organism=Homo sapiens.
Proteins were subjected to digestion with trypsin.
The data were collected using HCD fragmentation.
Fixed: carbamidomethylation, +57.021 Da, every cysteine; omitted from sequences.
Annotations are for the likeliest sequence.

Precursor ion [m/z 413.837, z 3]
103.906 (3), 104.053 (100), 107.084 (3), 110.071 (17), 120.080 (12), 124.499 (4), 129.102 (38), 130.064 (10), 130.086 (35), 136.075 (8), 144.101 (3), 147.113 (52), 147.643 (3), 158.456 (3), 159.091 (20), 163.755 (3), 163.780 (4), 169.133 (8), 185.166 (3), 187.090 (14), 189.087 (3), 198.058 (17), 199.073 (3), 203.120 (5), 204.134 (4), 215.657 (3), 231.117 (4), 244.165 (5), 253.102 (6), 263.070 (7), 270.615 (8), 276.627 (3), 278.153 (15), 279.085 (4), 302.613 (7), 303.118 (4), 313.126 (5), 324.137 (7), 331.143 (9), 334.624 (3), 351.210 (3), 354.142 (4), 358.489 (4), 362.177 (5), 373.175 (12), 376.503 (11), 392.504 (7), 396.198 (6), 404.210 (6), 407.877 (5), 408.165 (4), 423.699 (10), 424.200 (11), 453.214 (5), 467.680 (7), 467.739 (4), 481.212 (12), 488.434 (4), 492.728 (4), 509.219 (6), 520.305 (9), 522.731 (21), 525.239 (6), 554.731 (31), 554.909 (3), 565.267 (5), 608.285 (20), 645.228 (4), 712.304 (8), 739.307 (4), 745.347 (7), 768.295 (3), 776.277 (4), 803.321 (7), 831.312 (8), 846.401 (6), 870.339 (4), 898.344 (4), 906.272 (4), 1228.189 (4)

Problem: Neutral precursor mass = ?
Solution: 1238.489 Da, the result of (m/z minus 1.00728) times 3.

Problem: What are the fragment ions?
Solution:
147.113,y1 +K
278.153,y2 +M
608.285,y5 +GSW
745.347,y6 +H
373.175,y6 2+
846.401,y7 +T
423.699,y7 2+
481.212,y8 2+ +D
554.731,y9 2+ +M(ox)
279.085,b2 +MM(ox)
776.277,b7
129.102,y1-H2O
130.086,y1-NH3
522.731,y9-CH4SO 2+
392.504,prec-CH4SO 3+
408.165,prec-NH3 3+
263.070,int. M(ox)D
331.143,int. GSW
354.142,int. DTH
104.053,M immonium
110.071,H immonium
159.091,W immonium

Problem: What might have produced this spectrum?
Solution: MM(ox)DTHGSWMK [90%]; else M(ox)MDTHGSWMK [10%]
The peaks do not settle the modification site.

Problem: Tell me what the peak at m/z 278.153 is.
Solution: The signal at m/z 278.153 is annotated y2: the last 2 residues (MK), charge 1+.

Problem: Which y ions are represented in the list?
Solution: y1, y2, y5, y6, y7, y8 and y9.

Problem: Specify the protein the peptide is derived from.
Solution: Olfactomedin-like protein 1 (OLFML1, Q6UWY5), residues 157 to 166.

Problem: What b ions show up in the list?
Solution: b2 and b7.